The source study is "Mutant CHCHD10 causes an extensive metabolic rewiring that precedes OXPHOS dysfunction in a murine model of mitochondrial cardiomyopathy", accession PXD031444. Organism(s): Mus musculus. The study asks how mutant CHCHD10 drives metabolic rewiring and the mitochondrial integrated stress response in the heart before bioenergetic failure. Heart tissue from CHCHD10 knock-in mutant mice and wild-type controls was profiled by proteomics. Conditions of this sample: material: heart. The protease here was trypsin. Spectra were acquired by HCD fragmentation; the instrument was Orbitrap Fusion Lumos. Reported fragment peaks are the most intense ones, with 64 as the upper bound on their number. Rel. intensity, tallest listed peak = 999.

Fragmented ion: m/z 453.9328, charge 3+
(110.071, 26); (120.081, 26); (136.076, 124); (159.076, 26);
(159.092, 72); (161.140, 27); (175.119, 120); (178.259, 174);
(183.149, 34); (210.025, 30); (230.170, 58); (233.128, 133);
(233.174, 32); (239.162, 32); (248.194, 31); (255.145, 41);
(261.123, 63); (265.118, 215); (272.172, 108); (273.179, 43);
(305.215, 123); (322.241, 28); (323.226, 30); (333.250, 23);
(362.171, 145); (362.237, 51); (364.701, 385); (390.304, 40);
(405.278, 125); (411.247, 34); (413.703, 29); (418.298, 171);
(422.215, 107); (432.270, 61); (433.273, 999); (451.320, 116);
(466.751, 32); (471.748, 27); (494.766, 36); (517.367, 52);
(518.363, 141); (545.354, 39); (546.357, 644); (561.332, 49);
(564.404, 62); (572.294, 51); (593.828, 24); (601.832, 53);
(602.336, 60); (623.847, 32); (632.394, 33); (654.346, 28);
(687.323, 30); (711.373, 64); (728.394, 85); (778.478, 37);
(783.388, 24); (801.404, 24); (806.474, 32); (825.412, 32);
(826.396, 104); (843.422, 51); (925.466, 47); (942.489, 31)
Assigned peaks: 175.119 is y1, 272.172 is y2, 728.394 is y6, 364.701 is y6++, 843.422 is y7, 422.215 is y7++, 942.489 is y8, 471.748 is y8++, 418.298 is b1, 517.367 is b2, 632.394 is b3, 255.145 is y2-NH3, 411.247 is y3-NH3, 654.346 is y5-NH3, 711.373 is y6-NH3, 826.396 is y7-NH3, 413.703 is y7-NH3++, 925.466 is y8-NH3, 390.304 is a1, 159.092 is imm. W, 305.215 is whole tag
Assignment: (+304.21)-LVN(+0.98)GGWRPR
Match confidence: 0.99
Other possibilities: none in contention
PTMs: a TMTpro tag on the N-terminus and deamidation on N3
Formula: C55[13C]7H99N17[15N]2O15
Theoretical neutral mass: 1358.7744 Da
Precursor error: +1.6 ppm
Bond coverage: 5 of 8
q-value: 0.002
From protein: N-acetylated-alpha-linked acidic dipeptidase 2 (Naalad2, Q9CZR2)
Location: 395-403
Species: Mus musculus